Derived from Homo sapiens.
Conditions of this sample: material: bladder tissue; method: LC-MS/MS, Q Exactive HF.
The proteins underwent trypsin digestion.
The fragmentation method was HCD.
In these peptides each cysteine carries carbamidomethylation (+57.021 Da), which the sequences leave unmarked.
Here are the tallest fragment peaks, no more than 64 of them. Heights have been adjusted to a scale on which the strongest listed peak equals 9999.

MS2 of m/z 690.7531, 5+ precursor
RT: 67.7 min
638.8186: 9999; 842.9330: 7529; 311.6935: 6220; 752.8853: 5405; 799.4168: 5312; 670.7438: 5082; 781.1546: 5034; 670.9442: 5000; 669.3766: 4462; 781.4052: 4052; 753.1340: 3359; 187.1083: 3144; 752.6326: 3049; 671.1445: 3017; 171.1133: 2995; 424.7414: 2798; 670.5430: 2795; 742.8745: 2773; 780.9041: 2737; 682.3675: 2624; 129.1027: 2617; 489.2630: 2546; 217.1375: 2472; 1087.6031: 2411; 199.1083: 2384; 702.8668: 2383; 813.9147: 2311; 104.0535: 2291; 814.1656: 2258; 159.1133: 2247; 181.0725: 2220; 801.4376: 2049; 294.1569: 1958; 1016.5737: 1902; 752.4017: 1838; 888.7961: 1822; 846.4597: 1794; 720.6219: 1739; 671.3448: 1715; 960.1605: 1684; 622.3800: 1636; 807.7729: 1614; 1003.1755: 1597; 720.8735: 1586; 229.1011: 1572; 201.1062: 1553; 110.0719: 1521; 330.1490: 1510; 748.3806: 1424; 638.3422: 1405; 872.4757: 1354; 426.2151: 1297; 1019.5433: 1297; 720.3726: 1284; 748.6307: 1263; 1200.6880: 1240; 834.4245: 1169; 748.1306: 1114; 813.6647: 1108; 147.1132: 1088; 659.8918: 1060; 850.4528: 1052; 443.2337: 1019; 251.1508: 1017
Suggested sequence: TPMLEDVDEGGIRPWHLVKPSDEPEPPRPR (confidence 90%)
PTMs: none | Elemental formula: C152H237N43O47S | Monoisotopic mass: 3448.7198 Da | Error: +2.7 ppm | Matched intensity: 39% | Backbone bonds with an ion: 13 of 29 | Protein: Plexin-B1 (PLXNB1, O43157) | Position in protein: 1870-1899 | Precursor neutral mass: 3448.729 Da
Annotation:
622.3800: y5
311.6935: y5(2+)
424.7414: y7(2+) +PE
489.2630: y8(2+) +E
638.8186: y11(2+) +PSD
426.2151: y11(3+)
702.8668: y12(2+) +K
752.4017: y13(2+) +V
850.4528: y22(3+)
888.7961: y23(3+) +D
960.1605: y25(3+) +DV
1003.1755: y26(3+) +E
670.5430: y29(5+) +PML
199.1083: b2 +TP
330.1490: b3 +M
443.2337: b4 +L
171.1133: a2
104.0535: M immonium
110.0719: H immonium
670.7438: y29(5+) 13C
670.9442: y29(5+) 13C2
671.1445: y29(5+) 13C3